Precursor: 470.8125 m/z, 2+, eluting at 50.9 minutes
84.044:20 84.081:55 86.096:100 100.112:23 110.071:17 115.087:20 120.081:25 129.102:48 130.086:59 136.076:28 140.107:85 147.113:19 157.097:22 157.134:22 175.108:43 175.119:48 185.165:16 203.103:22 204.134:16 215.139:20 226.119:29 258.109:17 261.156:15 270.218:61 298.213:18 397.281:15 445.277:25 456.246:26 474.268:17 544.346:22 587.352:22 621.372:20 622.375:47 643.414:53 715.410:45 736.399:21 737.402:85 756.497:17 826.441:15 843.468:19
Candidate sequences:
- K(+56.03)LVVK(+56.03)GGK (very likely, 85%)
Mods: propionylation on K1 and propionylation on K5
Chemical formula: C44H81N11O11
Error: -1.3 ppm
Backbone bonds with an ion: 7 of 7
Organism: Homo sapiens
Interpreted peaks:
84.044 20 ?
84.081 55 immonium K-NH3
86.096 100 immonium L/I
100.112 23 ?
110.071 17 ?
115.087 20 ?
120.081 25 ?
129.102 48 y_1-H2O
130.086 59 y_1-NH3
136.076 28 ?
140.107 85 ?
147.113 19 y_1
157.097 22 ?
157.134 22 a_1
175.108 43 ?
175.119 48 ?
185.165 16 ?
203.103 22 ?
204.134 16 y_2
215.139 20 ?
226.119 29 ?
258.109 17 ?
261.156 15 y_3
270.218 61 a_2
298.213 18 b_2
397.281 15 b_3
445.277 25 y_4
456.246 26 ?
474.268 17 ?
544.346 22 y_5
587.352 22 ?
621.372 20 ?
622.375 47 ?
643.414 53 y_6
715.410 45 ?
736.399 21 ?
737.402 85 ?
756.497 17 y_7
826.441 15 ?
843.468 19 ?

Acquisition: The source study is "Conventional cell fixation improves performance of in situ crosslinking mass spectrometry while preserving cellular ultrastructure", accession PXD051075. Species in the dataset: Escherichia coli and Homo sapiens. Sample conditions: strain: A549; material: cells; treatment: 4% formaldehyde fixation; dose: 1 mM labeling reagent; time: 30 min labeling; medium: Ham's F-12K with 10% FBS. Proteolytic enzyme: trypsin. MS/MS on Orbitrap Eclipse, fragmentation by HCD.